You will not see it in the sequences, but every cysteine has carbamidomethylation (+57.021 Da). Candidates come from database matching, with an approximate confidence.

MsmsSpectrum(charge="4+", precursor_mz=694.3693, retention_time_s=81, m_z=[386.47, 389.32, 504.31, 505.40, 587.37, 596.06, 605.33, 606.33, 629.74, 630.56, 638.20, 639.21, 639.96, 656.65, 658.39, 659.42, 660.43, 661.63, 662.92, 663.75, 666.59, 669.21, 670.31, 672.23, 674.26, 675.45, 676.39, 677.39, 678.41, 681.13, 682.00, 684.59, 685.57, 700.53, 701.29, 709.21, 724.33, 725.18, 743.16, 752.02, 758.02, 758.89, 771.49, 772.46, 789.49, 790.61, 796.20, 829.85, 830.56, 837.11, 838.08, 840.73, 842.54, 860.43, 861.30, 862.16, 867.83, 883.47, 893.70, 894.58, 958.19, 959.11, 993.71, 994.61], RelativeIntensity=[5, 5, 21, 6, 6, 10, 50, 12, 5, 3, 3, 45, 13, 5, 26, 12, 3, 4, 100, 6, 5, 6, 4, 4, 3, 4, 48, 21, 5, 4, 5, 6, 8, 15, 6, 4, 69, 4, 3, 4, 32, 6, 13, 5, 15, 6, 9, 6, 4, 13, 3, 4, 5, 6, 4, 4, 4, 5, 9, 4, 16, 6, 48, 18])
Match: HVITEEKPHYIVPEIEAIATDTLR - secure, 99%
Elemental formula: C125H200N32O39
Bonds covered: 8 of 23
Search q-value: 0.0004
Stretches of unproven order: H1-E14, T22-R24
Peak identities: b17+++ = 662.92, b12++ or b19+++ = 724.33, y5 = 605.33, y6 = 676.39, b17++ = 993.71, b16+++ = 639.21, b20+++ = 758.02, y6-H2O = 658.39, y4 = 504.31, y6 isotope = 677.39, b16++ = 958.19, y7 = 789.49, b18+++ = 700.53, b14++ = 837.11, y5 isotope = 606.33, y6-H2O isotope = 659.42, b15+++ = 596.06, b15++ = 893.70, b21+++ = 796.20, y7 isotope = 790.61, y5-H2O = 587.37, y8 = 860.43, y4 isotope = 505.40, y8-H2O = 842.54, y3 = 389.32, y8 isotope = 861.30

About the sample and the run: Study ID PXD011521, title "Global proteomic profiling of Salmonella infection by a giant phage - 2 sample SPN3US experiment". Proteolytic enzyme: trypsin. The instrument was LTQ Orbitrap Velos. The fragment scans are low resolution (about ±0.5 m/z).